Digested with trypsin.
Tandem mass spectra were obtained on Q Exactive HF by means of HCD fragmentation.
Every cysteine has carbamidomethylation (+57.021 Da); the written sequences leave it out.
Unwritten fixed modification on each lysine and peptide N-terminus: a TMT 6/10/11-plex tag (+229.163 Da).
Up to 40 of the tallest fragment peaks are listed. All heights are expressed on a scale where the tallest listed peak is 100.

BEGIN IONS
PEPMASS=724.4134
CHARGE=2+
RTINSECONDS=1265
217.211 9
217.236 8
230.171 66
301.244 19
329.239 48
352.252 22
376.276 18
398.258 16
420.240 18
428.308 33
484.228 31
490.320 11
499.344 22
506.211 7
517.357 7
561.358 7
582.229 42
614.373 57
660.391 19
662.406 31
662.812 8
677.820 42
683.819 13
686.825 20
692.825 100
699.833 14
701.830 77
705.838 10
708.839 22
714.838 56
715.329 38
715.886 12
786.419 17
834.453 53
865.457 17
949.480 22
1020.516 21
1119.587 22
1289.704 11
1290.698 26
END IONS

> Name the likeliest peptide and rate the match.
  VVAN(+0.98)GDTANK (confidence 99%)

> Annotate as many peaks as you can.
- whole tag, 230.171
- a1, 301.244
- b1, 329.239
- y1, 376.276
- b2, 428.308
- y2, 490.320
- b3, 499.344
- y3, 561.358
- b4, 614.373
- y4, 662.406
- b6, 786.419
- y6, 834.453
- y7, 949.480
- y8, 1020.516
- y9, 1119.587

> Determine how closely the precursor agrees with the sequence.
By calculation the m/z is 724.4115, which means an error of +2.7 ppm.

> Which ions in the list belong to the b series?
b1, b2, b3, b4 and b6.

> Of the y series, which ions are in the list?
y1, y2, y3, y4, y6, y7, y8 and y9.

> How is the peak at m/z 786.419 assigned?
That's b6 at m/z 786.419, in other words the first 6 residues (VVANGD), charge 1+.